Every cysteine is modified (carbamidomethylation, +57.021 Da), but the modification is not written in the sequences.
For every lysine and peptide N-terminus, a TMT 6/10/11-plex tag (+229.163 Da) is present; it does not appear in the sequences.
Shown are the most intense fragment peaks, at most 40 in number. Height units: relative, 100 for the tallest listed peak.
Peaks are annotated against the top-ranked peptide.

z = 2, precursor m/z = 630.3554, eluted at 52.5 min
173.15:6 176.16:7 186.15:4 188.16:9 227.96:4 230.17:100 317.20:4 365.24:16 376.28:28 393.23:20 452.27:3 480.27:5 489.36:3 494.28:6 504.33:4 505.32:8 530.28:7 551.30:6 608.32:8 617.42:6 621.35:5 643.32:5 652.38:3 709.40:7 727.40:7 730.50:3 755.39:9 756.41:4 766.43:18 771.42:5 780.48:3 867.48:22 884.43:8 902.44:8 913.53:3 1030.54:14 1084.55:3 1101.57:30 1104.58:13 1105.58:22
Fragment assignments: 376.28 y1 +K | 505.32 y2 +E | 652.38 y3 +F | 709.40 y4 +G | 766.43 y5 +G | 867.48 y6 +T | 393.23 b1 +Y | 494.28 b2 +T | 551.30 b3 +G | 608.32 b4 +G | 755.39 b5 +F | 884.43 b6 +E | 365.24 a1 | 727.40 a5 | 621.35 precursor-H2O²⁺ | 230.17 intact tag
Peptide: YTGGFEK [0.99]
Molecular formula: C53[13C]8H92N10[15N]2O16
Calculated mass: 1258.6963 Da
Precursor error: -0.1 ppm
Intensity explained: 61%
Bonds covered: 6 of 6
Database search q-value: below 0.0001
Measured neutral mass: 1258.696 Da

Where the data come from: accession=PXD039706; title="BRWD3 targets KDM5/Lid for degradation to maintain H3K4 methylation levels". Sample source (organism): Drosophila melanogaster. 18-24 h embryos lysed in NP40 buffer; anti-HA magnetic bead IP; methanol/chloroform precipitation, trypsin digestion, TMT10plex labelling, pooled; MudPIT (C18/SCX) nanoLC-MS/MS with data-dependent HCD on Orbitrap. Conditions of this sample: material: embryos; time: 18-24 h after egg laying; extract: anti-HA immunoprecipitation; mixed conditions: BRWD3-HA IP and Oregon-R control IP, 3 replicates each. Proteins were cut into peptides with trypsin. MS/MS on Orbitrap Fusion, fragmentation by HCD.